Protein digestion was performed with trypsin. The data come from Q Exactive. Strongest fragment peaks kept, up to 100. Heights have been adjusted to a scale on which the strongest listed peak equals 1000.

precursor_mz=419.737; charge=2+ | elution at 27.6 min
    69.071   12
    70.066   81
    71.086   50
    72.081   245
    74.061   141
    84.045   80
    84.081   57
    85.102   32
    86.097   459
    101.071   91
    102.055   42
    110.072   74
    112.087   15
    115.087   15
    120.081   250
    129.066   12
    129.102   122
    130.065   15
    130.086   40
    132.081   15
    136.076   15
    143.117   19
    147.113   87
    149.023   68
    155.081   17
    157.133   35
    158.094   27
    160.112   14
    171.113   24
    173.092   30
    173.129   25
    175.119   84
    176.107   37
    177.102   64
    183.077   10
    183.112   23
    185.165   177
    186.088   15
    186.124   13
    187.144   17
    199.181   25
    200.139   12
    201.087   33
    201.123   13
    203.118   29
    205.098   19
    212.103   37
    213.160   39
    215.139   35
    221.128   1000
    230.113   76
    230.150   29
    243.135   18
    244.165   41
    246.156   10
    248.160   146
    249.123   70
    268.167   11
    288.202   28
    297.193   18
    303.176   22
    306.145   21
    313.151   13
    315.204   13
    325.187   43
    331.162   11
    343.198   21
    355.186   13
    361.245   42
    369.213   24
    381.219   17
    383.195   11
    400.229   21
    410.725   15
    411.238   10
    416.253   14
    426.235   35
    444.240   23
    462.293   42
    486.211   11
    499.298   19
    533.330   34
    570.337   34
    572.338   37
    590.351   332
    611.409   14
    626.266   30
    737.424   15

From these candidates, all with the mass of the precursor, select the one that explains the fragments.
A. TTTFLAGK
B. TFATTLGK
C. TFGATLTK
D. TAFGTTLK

C = TFGATLTK.

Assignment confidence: firm
Matched peaks: 221.128 is a2, 86.097 is Imm-L/I, 590.351 is y6, 120.081 is Imm-F, 248.160 is y2, 74.061 is a1, 129.102 is y1-H2O, 101.071 is internal GA-CO, 147.113 is y1, 230.113 is internal GAT, 249.123 is b2, 177.102 is internal FG-CO, 84.081 is Imm-K-NH3, 462.293 is y4, 361.245 is y3, 130.086 is y1-NH3, 572.338 is y6-H2O, 212.103 is internal GAT-H2O, 215.139 is internal TL, 533.330 is y5, 173.092 is internal AT, 230.150 is y2-H2O, 369.213 is y7++, 343.198 is internal GATL, 306.145 is b3, 205.098 is internal FG, 187.144 is internal TL-CO, 155.081 is internal AT-H2O, 737.424 is y7, 129.066 is internal GA